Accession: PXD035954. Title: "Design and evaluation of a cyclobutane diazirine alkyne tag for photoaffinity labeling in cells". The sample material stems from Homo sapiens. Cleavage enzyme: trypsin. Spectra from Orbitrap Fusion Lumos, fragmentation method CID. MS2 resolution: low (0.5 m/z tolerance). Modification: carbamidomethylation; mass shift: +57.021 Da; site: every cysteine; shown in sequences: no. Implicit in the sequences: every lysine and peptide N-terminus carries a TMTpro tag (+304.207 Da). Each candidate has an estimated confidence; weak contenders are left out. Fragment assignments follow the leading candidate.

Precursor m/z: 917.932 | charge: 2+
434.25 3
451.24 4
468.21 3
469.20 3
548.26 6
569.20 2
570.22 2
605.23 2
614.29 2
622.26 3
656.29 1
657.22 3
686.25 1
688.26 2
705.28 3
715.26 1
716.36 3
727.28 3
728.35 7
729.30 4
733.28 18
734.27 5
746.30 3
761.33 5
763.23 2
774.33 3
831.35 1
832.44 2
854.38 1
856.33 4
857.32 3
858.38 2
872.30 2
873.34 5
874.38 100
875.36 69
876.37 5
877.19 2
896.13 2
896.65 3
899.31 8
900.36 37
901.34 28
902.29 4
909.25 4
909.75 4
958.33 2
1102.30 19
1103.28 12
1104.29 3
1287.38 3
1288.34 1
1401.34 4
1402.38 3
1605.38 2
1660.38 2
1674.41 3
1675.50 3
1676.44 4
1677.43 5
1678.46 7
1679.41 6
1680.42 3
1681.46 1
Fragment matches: y6 (763.23) | y9 (1102.30) | y11 (1287.38) | b1 (434.25) | b2 (548.26) | b3 (605.23) | b4 (733.28) | b6 (958.33) | y6-NH3 (746.30) | b4-H2O (715.26) | b4-NH3 (716.36) | a4 (705.28) | b4 13C (734.27) | y9 13C (1103.28) | y11 13C (1288.34)
Leading candidate: ENGQPQNCGGQWR
Probability: 0.90
Modified residues: only the fixed ones; Chemical formula: C69[13C]7H116N24[15N]2O25S; Explained intensity: 18%; Bond coverage: 6 of 12; Taxon: Homo sapiens; Neutral mass: 1833.849 Da; Residues whose order the peaks leave open: P5-Q6, C8-R13